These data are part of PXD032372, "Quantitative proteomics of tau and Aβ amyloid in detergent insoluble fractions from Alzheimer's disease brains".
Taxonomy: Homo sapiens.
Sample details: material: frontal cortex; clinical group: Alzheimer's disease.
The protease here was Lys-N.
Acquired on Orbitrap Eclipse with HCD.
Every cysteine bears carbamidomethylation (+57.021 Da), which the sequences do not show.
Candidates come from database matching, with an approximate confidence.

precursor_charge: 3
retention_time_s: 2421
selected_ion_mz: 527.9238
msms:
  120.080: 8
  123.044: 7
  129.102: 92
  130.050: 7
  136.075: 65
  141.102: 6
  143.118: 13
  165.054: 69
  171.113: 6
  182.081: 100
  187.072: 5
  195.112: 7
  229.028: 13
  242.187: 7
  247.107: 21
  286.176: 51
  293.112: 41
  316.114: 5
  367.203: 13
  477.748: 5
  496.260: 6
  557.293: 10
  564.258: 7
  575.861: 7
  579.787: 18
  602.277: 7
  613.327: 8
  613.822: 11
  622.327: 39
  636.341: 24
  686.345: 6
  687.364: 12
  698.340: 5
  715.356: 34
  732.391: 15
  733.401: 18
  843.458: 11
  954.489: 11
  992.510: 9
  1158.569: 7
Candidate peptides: {"KSEEQLKEEGIEY": "probable"}
PTMs: none | Monoisotopic mass: 1580.7570 Da | Taxon: Homo sapiens | Observed mass: 1580.750 Da | Order taken from the database: K1-Q5, E8-G10, I11-E12
Peak identities:
- 136.075: immonium Y
- 182.081: y1
- 293.112: y2-H2O
- 316.114: internal EEG
- 477.748: b8-H2O^2
- 579.787: b10^2
- 602.277: b5
- 687.364: a6
- 698.340: b6-NH3
- 715.356: b6
- 843.458: b7
- 954.489: b8-H2O
- 1158.569: b10